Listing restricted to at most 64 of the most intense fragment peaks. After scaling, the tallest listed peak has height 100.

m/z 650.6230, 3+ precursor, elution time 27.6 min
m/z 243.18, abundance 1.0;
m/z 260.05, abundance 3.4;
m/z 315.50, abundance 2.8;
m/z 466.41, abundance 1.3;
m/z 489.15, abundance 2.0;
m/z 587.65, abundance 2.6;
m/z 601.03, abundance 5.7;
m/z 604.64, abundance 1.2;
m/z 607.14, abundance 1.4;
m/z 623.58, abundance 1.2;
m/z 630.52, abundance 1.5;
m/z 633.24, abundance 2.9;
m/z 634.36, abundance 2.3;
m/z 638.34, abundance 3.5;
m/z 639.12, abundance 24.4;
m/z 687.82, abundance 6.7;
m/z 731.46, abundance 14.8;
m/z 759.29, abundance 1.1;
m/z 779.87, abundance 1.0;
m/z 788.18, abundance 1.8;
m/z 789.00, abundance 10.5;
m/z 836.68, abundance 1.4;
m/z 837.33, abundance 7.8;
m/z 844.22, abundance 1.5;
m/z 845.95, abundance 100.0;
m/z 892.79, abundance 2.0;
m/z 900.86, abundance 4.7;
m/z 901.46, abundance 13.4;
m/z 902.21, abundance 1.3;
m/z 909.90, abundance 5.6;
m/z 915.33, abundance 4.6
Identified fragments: 315.50 [y(2)+], 687.82 [y(12)++], 731.46 [y(13)++], 789.00 [y(14)++], 845.95 [y(15)++], 909.90 [y(16)++], 260.05 [b(2)+], 489.15 [b(4)+], 900.86 [y(16)-H2O++]
Peptide call: MQNDSAENETAEGEEK[+6.0201]R[+6.0201]
Posterior probability: 0.99
Mods: a heavy SILAC label on K16 and a heavy SILAC label on R17; Chemical formula: C62[13C]12H120N24O35S; Theoretical neutral mass: 1948.8471 Da; Backbone bonds with an ion: 6 of 16; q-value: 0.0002; From protein: Caldesmon 1 (Cald1, E9QA15); Position in protein: 137-153; Residues whose order the peaks leave open: A6-E15, K16-R17

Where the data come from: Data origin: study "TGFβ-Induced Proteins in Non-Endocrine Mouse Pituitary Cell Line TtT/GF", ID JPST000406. The material is from Mus musculus. The sample: strain: TtT/GF; material: cultured cells; silac mix: vehicle (light) and SB431542 TGFβ receptor I inhibitor (heavy); fraction: fraction 3. enzyme=trypsin. Spectra were acquired on LTQ Orbitrap. MS2 resolution: low (0.5 m/z tolerance).